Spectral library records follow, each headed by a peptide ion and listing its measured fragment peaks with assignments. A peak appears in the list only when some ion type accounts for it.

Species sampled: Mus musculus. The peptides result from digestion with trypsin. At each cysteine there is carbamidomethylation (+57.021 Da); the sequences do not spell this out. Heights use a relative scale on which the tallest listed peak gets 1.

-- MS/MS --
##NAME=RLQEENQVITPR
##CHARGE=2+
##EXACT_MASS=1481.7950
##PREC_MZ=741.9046
m/z (Th)|INTENSITY|label
101.071|0.02|imm. Q
112.087|0.05|imm. R-NH3
157.108|0.07|y1-H2O
158.092|0.03|y1-NH3
175.119|0.45|y1
255.144|0.17|y2-NH3
272.171|0.11|y2
356.191|0.07|y3-NH3
373.218|0.03|y3
449.722|0.07|b7^2
527.292|0.06|b4
656.342|0.10|b5
732.900|0.14|prec-H2O^2
733.391|1.00|prec-NH3^2
770.375|0.03|b6
827.472|0.06|y7
898.441|0.09|b7
956.511|0.05|y8
997.504|0.09|b8
1082.599|0.03|a9
1085.555|0.02|y9
1110.598|0.08|b9
1193.620|0.04|b10-H2O
1211.639|0.11|b10
1213.629|0.04|y10
1326.710|0.09|y11
Match confidence: very high, 99%

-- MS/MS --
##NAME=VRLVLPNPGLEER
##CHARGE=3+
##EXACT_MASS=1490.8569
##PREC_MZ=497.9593
m/z (Th)|INTENSITY|label
102.055|0.04|imm. E
120.081|0.16|b2-NH3^2
155.081|0.06|internal-PG
158.093|0.03|y1-NH3
175.119|0.19|y1
184.107|0.04|internal-PN-CO
212.103|0.28|internal-PN
213.160|0.03|internal-LV
239.149|0.05|b2-NH3
256.177|0.04|b2
291.209|0.03|b5^2
304.161|0.20|y2
339.737|0.04|b6^2
350.684|0.46|y6^2
352.235|0.04|b3-NH3
369.262|0.04|b3
397.207|0.04|internal-PGLE
433.203|0.10|y3
440.335|0.05|a4
451.305|0.03|b4-NH3
456.232|0.03|y8^2
465.283|0.05|b9-NH3^2
468.329|0.32|b4
492.286|0.10|prec-NH3^3
546.288|0.16|y4
553.418|0.28|a5
581.413|1.00|b5
603.310|0.42|y5
682.354|0.04|y6-H2O
683.338|0.05|y6-NH3
700.361|0.92|y6
764.517|0.10|a7
792.508|0.40|b7
814.403|0.05|y7
911.460|0.03|y8
Match confidence: very high, 99%

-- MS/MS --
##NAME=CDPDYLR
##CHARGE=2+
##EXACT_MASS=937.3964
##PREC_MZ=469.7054
m/z (Th)|INTENSITY|label
112.087|0.04|imm. R-NH3
133.043|0.30|a1
136.076|0.26|imm. Y
158.090|0.05|y1-NH3
175.119|0.36|y1
248.069|0.10|a2
276.065|0.18|b2
288.203|0.06|y2
332.176|0.26|y5^2
451.267|0.39|y3
566.294|0.22|y4
646.319|0.07|y5-NH3
663.346|1.00|y5
778.375|0.04|y6
Match confidence: very high, 99%